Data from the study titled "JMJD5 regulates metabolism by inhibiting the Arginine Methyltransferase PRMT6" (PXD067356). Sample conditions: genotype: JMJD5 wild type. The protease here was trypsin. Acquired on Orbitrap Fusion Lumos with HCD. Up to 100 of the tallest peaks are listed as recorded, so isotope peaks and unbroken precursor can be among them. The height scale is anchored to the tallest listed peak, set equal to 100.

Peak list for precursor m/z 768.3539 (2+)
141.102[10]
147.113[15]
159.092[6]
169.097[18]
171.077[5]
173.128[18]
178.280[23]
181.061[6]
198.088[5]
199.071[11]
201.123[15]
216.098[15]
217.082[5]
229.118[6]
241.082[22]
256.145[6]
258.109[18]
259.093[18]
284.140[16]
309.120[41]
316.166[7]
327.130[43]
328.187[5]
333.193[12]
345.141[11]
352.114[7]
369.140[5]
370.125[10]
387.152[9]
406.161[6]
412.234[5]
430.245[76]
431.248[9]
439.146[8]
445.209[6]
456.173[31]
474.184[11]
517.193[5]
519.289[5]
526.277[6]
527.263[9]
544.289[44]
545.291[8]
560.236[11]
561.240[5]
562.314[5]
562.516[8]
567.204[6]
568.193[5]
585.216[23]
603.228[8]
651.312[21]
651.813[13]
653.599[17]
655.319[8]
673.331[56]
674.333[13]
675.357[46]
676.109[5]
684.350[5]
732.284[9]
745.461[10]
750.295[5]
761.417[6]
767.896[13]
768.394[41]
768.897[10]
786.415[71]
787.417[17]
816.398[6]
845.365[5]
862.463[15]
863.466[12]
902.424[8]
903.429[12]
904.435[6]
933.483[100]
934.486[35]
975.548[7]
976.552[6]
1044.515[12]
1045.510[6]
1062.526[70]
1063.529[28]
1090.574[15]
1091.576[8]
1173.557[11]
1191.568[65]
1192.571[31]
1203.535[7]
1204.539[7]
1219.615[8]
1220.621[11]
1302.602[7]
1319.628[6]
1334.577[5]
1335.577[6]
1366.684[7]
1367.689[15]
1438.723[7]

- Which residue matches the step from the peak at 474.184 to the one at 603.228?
  Subtraction gives 129.044, which matches the residue mass of glutamate (E) (129.043).

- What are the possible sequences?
  ESQEEFLENPWK [99%]

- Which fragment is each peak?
  y1	147.113
immonium W	159.092
int(SQ-18)	198.088
b2-18	199.071
int(SQ)	216.098
b2	217.082
int(EE-18)	241.082
int(PW-28)	256.145
int(QE)	258.109
int(EE)	259.093
int(PW)	284.140
y2-17	316.166
b3-18	327.130
y2	333.193
b3	345.141
int(QEE-18)	369.140
int(QEE)	387.152
int(EEF)	406.161
y3-18	412.234
y3	430.245
y3+i	431.248
b4-18	456.173
b4	474.184
y4-18	526.277
y4-17	527.263
y4	544.289
y4+i	545.291
b5-18	585.216
b5	603.228
y10-18(2+)	651.312
y10-18(2+)+i	651.813
y5-18	655.319
y5	673.331
y5+i	674.333
b6-18	732.284
b6	750.295
y6	786.415
y6+i	787.417
b7-18	845.365
y7	933.483
y7+i	934.486
y8-18	1044.515
y8-18+i	1045.510
y8	1062.526
y8+i	1063.529
y9-18	1173.557
y9	1191.568
y9+i	1192.571
y10-17	1302.602
y10	1319.628

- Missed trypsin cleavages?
  No.

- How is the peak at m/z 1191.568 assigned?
  You are looking at y9 at m/z 1191.568, which corresponds to the last 9 residues (EEFLENPWK), charge 1+.

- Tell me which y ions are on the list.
  y1, y2, y3, y4, y5, y6, y7, y8, y9 and y10.